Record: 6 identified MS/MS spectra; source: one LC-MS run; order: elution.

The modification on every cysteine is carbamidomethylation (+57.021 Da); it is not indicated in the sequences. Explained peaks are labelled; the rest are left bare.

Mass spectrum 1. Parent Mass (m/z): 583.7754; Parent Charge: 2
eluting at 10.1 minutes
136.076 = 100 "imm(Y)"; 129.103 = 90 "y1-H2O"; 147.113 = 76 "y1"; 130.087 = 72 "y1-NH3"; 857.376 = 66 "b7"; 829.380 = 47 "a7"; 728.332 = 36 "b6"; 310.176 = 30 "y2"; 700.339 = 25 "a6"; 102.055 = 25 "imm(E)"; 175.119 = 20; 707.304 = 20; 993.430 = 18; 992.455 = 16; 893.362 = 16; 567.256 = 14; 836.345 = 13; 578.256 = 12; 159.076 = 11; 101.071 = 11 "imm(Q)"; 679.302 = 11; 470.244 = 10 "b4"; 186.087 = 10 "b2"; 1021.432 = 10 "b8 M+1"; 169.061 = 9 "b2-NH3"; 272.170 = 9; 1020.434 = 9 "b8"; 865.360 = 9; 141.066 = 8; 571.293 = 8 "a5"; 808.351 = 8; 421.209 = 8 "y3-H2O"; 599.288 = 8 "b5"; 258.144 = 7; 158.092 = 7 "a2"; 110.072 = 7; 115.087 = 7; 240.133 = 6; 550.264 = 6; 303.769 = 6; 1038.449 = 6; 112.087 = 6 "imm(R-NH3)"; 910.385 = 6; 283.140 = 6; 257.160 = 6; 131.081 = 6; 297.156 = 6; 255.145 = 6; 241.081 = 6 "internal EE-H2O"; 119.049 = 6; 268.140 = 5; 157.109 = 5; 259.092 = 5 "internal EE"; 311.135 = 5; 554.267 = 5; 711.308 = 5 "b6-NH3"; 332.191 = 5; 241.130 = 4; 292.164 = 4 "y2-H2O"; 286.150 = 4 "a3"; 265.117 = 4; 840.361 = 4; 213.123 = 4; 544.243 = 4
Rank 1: ANQREEEYK [high]
Observed mass: 1165.536 Da

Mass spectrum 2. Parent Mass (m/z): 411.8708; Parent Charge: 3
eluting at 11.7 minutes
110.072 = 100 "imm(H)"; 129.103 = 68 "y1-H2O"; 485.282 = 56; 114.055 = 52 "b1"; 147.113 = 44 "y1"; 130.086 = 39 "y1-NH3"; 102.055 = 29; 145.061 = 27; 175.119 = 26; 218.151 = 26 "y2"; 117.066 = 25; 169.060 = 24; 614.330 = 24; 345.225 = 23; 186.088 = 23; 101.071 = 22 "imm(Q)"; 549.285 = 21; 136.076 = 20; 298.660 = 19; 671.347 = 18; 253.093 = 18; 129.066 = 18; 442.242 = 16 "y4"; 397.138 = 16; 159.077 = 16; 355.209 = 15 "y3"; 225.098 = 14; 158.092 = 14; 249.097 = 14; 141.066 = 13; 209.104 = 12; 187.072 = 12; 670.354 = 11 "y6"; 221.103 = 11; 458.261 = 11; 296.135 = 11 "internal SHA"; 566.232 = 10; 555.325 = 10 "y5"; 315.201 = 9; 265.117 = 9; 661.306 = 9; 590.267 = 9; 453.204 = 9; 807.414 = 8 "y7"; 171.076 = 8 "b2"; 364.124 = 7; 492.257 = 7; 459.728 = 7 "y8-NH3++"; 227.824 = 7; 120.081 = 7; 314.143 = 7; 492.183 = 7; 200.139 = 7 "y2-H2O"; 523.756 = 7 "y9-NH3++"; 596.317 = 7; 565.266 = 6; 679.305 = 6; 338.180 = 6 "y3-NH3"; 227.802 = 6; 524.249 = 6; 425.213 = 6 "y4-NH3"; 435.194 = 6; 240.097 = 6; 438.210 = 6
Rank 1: (+42.01)-AGQQHDISHAK [high]
Observed mass: 1232.591 Da

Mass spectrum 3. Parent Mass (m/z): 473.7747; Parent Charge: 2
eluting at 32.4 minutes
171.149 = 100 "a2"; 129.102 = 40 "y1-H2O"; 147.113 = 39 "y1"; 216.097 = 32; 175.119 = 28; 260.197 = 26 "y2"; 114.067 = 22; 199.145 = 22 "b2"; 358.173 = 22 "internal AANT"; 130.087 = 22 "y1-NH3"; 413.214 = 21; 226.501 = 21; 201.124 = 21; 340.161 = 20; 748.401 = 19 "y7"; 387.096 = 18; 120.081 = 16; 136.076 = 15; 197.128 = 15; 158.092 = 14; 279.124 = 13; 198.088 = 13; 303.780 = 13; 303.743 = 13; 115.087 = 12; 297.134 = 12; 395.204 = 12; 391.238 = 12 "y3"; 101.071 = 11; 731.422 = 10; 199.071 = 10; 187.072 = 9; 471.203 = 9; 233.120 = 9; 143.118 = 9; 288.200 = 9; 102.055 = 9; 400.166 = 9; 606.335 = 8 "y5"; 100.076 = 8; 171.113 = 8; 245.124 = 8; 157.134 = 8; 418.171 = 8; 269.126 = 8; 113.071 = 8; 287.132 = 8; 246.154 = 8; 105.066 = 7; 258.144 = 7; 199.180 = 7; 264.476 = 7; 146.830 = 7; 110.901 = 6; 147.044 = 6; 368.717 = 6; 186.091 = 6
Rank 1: VVAANTMLK [high]
Observed mass: 945.535 Da

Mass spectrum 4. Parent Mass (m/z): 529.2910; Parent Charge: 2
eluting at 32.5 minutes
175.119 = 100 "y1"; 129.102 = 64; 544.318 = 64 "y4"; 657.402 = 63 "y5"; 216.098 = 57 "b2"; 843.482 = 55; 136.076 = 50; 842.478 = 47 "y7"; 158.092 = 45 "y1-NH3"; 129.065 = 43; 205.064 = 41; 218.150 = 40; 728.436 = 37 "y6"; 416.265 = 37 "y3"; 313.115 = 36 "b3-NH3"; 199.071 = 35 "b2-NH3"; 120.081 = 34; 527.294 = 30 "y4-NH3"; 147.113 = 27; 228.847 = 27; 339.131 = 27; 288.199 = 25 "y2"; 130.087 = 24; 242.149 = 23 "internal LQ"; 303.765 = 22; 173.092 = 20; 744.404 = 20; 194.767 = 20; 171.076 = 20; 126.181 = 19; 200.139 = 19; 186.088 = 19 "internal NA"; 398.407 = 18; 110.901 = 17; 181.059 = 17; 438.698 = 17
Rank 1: TNNALQQLR [high]
Observed mass: 1056.567 Da

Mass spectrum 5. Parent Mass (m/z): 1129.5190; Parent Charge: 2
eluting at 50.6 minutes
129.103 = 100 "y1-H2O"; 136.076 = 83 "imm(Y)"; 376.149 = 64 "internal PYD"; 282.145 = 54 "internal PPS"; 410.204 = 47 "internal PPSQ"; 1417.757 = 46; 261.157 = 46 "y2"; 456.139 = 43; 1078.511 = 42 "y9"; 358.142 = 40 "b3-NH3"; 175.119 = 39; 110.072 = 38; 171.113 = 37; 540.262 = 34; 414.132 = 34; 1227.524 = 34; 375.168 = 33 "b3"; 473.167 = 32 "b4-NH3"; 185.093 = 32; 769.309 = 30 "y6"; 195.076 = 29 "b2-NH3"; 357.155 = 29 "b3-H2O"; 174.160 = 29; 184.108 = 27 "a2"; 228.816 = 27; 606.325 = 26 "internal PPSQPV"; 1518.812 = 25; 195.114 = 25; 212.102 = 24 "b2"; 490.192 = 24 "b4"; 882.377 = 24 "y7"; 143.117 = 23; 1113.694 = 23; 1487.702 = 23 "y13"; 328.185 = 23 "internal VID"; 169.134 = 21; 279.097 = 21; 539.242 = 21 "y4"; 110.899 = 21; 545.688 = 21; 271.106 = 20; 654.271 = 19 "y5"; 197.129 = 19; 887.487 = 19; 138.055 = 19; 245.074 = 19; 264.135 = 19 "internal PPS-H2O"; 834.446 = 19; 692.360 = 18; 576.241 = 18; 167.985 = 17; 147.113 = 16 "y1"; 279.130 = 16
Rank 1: NPYDPPSPPSQPVIDDYDNK [high]
Observed mass: 2257.023 Da

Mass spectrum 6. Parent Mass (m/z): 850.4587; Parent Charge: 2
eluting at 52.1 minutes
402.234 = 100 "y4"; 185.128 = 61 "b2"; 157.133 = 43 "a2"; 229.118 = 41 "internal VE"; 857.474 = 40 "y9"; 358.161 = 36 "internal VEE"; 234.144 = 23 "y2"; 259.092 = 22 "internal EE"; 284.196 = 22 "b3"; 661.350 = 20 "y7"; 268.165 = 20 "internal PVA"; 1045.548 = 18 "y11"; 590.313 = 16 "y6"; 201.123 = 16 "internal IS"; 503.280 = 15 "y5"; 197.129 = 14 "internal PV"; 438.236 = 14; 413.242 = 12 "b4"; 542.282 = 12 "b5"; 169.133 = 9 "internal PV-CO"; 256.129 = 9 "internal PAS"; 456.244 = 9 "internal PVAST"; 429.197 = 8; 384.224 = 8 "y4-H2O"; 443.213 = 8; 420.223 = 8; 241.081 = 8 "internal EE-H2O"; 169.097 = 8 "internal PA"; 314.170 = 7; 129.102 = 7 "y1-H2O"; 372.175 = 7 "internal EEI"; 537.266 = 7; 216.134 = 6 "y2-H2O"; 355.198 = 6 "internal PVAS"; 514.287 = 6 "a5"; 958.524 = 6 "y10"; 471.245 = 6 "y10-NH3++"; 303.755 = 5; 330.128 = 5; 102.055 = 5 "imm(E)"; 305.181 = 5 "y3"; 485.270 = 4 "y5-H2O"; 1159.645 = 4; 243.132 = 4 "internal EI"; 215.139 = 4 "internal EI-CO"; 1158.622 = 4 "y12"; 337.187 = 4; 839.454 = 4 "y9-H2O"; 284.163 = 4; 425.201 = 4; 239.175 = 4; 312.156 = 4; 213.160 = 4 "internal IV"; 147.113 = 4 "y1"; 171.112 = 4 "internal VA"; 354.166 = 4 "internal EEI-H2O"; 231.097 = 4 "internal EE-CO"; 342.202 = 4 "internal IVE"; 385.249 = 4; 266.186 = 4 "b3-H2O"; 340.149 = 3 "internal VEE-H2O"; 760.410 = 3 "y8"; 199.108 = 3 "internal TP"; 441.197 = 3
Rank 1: AIVEEISTPVASTPASK [high]
Observed mass: 1698.903 Da

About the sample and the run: Sample organism: Drosophila melanogaster. Pull-down of protein complexes from Drosophila adult head lysates with GFP-Trap agarose or GST antibody plus Protein A/G agarose; trypsin digestion; LC-MS/MS on Q Exactive; searched against UniProt Drosophila proteins. Experimental condition: extract: affinity pull-down. Proteins were digested with trypsin. Acquired on Q Exactive with HCD.